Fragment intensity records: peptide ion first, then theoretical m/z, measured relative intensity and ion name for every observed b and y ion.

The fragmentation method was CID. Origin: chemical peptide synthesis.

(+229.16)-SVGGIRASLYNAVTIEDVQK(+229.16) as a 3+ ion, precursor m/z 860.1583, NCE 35
376.276 33 y1
400.253 8 b6^2
416.271 17 b2
473.292 4 b3
504.334 21 y2
530.314 96 b4
531.306 38 y7^2
603.403 38 y3
617.361 8 b10^2
643.398 4 b5
674.383 17 b11^2
709.901 58 b12^2
718.430 38 y4
759.435 71 b13^2
799.499 4 b6
809.959 71 b14^2
811.454 21 y12^2
847.472 21 y5
866.501 8 b15^2
931.023 38 b16^2
960.556 21 y6
988.536 100 b17^2
1025.081 8 y16^2
1038.070 17 b18^2
1053.591 12 y17^2
1061.604 42 y7
1082.102 8 y18^2
1102.100 33 b19^2
1131.636 4 y19^2
1160.672 8 y8
1418.795 4 b12
1517.864 4 b13

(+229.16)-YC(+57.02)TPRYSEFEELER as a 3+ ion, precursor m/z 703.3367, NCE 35
304.162 2 y2
393.234 5 b1
417.246 19 y3
454.237 13 b5^2
535.768 2 b6^2
546.288 20 y4
553.264 9 b2
579.284 3 b7^2
601.272 1 y9^2
643.805 32 b8^2
654.312 19 b3
675.331 12 y5
679.323 2 y10^2
717.340 11 b9^2
727.849 11 y11^2
778.373 3 y12^2
781.861 58 b10^2
822.399 26 y6
846.382 100 b11^2
858.388 12 y13^2
902.924 18 b12^2
907.466 1 b5
951.442 7 y7
967.446 79 b13^2
1038.474 12 y8
1201.537 11 y9

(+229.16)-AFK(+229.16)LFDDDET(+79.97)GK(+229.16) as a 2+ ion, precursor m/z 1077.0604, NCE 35
376.276 22 y1
433.297 47 y2
448.276 3 b2
487.207 2 y6^2
544.721 4 y7^2
590.860 6 b6^2
614.311 4 y3
618.255 2 y8^2
648.374 5 b7^2
674.797 4 y9^2
705.887 8 b8^2
743.354 14 y4
770.408 6 b9^2
805.534 17 b3
853.426 3 y10^2
858.381 40 y5
889.426 23 b11^2
918.618 23 b4
926.960 8 y11^2
973.408 71 y6
1065.686 8 b5
1088.435 3 y7
1180.713 100 b6
1235.503 8 y8
1295.740 68 b7
1348.587 6 y9
1410.767 66 b8
1539.810 11 b9
1777.845 5 b11

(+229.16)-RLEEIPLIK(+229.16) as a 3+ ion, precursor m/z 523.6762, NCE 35
193.639 2 b1^2
314.703 15 b3^2
350.252 30 y4^2
376.276 37 y1
379.224 100 b4^2
386.271 1 b1
435.766 60 b5^2
484.292 39 b6^2
489.360 67 y2
540.834 39 b7^2
597.376 18 b8^2
602.444 22 y3
628.398 1 b3
699.497 67 y4
757.441 15 b4
812.581 9 y5
870.525 32 b5
941.623 2 y6
1080.661 4 b7
1193.745 1 b8

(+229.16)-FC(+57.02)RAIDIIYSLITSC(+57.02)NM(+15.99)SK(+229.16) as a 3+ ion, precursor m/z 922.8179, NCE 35
347.189 1 b3^2
376.276 14 y1
377.239 3 b1
442.712 2 y5^2
463.308 14 y2
486.228 4 y6^2
496.763 30 b6^2
537.269 6 b2
553.305 5 b7^2
593.294 5 y8^2
609.847 10 b8^2
610.343 11 y3
649.836 2 y9^2
691.379 16 b9^2
724.386 19 y4
734.895 37 b10^2
764.407 3 b4
774.884 6 y11^2
791.437 64 b11^2
831.426 5 y12^2
847.979 100 b12^2
877.492 10 b5
884.417 25 y5
887.968 52 y13^2
898.503 58 b13^2
942.019 10 b14^2
945.481 3 y14^2
971.449 30 y6
992.518 6 b6
1022.034 12 b15^2
1037.542 2 y16^2
1072.496 49 y7
1079.055 15 b16^2
1105.603 5 b7
1152.573 13 b17^2
1185.581 15 y8
1196.089 15 b18^2
1218.687 7 b8
1298.665 3 y9
1381.750 3 b9
1385.697 4 y10
1468.782 4 b10
1548.760 2 y11
1581.866 5 b11
1694.950 5 b12
1774.928 2 y13
1795.998 2 b13